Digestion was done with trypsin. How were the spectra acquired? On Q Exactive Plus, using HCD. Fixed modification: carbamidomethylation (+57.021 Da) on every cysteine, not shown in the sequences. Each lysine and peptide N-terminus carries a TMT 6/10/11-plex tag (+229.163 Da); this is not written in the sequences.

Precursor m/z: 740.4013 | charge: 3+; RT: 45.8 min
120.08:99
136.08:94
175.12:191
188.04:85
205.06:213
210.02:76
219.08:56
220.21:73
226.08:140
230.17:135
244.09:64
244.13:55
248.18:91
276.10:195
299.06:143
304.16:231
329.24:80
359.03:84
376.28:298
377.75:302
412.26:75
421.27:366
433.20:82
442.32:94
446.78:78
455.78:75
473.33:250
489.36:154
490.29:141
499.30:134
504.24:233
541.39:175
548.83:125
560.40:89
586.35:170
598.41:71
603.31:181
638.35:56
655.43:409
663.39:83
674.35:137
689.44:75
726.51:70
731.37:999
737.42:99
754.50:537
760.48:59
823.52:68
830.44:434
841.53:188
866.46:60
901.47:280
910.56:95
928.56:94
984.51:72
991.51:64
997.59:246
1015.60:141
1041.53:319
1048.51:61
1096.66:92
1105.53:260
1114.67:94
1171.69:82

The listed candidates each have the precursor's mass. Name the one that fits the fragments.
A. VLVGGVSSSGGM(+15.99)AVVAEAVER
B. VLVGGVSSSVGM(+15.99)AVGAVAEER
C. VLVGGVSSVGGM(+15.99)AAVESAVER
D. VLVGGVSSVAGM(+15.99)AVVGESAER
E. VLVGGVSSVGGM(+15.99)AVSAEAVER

Candidate B, VLVGGVSSSVGM(+15.99)AVGAVAEER. Looking at matched b and y ions, we get 13 for A, 22 for B, 10 for C, 10 for D and 12 for E.

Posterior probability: 99%
Fragment ions: y1 (175.12) | int GM(+15.99) (205.06) | int M(+15.99)A (219.08) | tag ion (230.17) | int GVS (244.13) | int GM(+15.99)A (276.10) | y2 (304.16) | b1 (329.24) | y3 (433.20) | b2 (442.32) | y4 (504.24) | b3 (541.39) | b4 (598.41) | y5 (603.31) | b5 (655.43) | y6 (674.35) | a6 (726.51) | y7 (731.37) | b6 (754.50) | b7-H2O (823.52) | y8 (830.44) | b7 (841.53) | y9 (901.47) | b8-H2O (910.56) | b8 (928.56) | y10-CH4SO (984.51) | b9-H2O (997.59) | b9 (1015.60) | y11-CH4SO (1041.53) | y10 (1048.51) | b10-H2O (1096.66) | y11 (1105.53) | b10 (1114.67) | b11 (1171.69)